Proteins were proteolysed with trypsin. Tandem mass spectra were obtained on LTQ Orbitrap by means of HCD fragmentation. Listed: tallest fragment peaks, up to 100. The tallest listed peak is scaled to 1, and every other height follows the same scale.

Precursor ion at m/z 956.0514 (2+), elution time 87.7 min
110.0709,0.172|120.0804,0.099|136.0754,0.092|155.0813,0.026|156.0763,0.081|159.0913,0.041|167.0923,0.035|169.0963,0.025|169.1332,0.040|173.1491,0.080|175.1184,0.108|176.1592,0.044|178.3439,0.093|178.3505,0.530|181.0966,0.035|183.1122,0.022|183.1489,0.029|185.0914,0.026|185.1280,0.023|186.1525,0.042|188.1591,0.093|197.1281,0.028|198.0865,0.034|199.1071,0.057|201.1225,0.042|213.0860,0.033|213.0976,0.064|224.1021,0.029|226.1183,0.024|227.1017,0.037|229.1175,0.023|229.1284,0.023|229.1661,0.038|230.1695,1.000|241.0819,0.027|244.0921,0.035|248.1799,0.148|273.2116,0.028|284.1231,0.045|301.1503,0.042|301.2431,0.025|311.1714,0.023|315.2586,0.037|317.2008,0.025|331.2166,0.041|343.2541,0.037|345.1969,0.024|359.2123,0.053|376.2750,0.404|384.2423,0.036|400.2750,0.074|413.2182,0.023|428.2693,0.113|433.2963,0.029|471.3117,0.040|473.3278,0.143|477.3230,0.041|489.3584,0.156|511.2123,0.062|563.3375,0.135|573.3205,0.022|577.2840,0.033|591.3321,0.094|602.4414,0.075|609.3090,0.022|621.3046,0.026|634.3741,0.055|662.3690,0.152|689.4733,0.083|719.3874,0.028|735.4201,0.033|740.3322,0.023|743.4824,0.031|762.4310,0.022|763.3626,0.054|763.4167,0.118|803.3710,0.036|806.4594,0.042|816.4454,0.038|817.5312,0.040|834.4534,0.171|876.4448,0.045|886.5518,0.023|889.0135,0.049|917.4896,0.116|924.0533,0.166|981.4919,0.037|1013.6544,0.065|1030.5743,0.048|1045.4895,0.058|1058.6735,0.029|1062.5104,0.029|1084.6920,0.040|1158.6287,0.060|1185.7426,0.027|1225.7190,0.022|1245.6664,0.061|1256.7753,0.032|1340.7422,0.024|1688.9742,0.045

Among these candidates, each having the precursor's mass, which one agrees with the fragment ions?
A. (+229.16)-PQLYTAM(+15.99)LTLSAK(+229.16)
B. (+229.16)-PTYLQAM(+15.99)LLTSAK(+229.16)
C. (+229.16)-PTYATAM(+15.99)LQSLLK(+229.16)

The peptide is (+229.16)-PTYATAM(+15.99)LQSLLK(+229.16) (C).

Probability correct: 98%
Explained peaks: imm Y 136.0754; tag ion 230.1695; y1 376.2750; a2 400.2750; b2 428.2693; y2 489.3584; a3 563.3375; b3-H2O 573.3205; b3 591.3321; y3 602.4414; a4 634.3741; b4 662.3690; y4 689.4733; a5 735.4201; b5 763.4167; a6 806.4594; b6-H2O 816.4454; y5 817.5312; b6 834.4534; b7-CH4SO 917.4896; precursor-CH4SO++ 924.0533; b7 981.4919; y7-CH4SO 1013.6544; b8-CH4SO 1030.5743; y8-CH4SO 1084.6920; b9-CH4SO 1158.6287; y9-CH4SO 1185.7426; b10-CH4SO 1245.6664; y10-CH4SO 1256.7753